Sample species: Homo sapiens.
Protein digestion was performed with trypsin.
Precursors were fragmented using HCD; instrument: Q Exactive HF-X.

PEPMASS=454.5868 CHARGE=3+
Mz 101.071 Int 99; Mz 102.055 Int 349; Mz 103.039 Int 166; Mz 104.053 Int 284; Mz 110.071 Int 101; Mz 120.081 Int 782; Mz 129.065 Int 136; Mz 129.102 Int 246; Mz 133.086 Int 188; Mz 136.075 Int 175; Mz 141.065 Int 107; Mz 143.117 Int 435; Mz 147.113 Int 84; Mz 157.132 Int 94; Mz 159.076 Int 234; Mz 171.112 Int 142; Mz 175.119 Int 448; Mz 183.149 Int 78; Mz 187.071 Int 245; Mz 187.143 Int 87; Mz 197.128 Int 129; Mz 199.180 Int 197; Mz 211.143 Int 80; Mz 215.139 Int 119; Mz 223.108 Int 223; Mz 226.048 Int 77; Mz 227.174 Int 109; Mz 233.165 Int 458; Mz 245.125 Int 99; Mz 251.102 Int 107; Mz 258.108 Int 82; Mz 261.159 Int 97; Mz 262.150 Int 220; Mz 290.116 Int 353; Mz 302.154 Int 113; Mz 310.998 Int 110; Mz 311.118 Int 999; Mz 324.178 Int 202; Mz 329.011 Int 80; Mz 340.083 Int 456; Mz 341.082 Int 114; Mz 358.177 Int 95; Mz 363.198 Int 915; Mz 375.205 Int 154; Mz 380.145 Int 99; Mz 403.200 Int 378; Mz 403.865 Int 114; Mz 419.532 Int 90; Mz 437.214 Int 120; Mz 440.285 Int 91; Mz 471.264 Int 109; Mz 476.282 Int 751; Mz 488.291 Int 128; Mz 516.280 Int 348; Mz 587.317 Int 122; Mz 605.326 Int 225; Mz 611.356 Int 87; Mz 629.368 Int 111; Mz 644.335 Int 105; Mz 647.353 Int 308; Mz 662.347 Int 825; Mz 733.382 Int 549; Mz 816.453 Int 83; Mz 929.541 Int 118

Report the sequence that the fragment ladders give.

The precursor ion at m/z 454.5868 carries charge 3+, so its neutral mass is 1360.739 Da.

Series: y; read from: C-terminus; start: water plus a proton (19.018):
y1 175.119: +156.101 = R
y2 262.150: +87.031 = S
y3 363.198: +101.048 = T
y4 476.282: +113.084 = L/I
y5 605.326: +129.044 = E
y6 662.347: +57.021 = G
y7 733.382: +71.035 = A
Delta mass, final y ion to intact peptide (MH+): 628.36 = an open gap

b series, N-terminal residue first, counted from a proton (1.007):
b2 159.076: +158.069 = perhaps A + S, or G + T (order unknown)
b3 290.116: +131.040 = M
b4 403.200: +113.084 = L/I
b5 516.280: +113.080 = L/I
b6 629.368: +113.088 = L/I

Combined: {158.069}MLLLAGELTSR. These steps give only the mass of each gap. Any L could be I.

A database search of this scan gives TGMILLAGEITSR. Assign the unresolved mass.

- TG: calculated 158.069, observed 158.069
Total: 1360.738 Da calculated, 1360.739 Da from the precursor.

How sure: high
Ions assigned:
y1 175.119
y2 262.150
y3 363.198
y4 476.282
y5 605.326
y6 662.347
y7 733.382
b2 159.076
b3 290.116
b4 403.200
b5 516.280
b6 629.368
y2-NH3 245.125
y5-H2O 587.317
y6-H2O 644.335
b2-H2O 141.065
b6-H2O 611.356
a4 375.205
a5 488.291
internal-AG-CO 101.071
internal-AG 129.065
internal-GE 187.071
internal-IT-CO 187.143
internal-IT-H2O 197.128
internal-IL-CO 199.180
internal-IT 215.139
internal-IL 227.174
internal-AGE 258.108
internal-GMI 302.154
imm E 102.055
imm M 104.053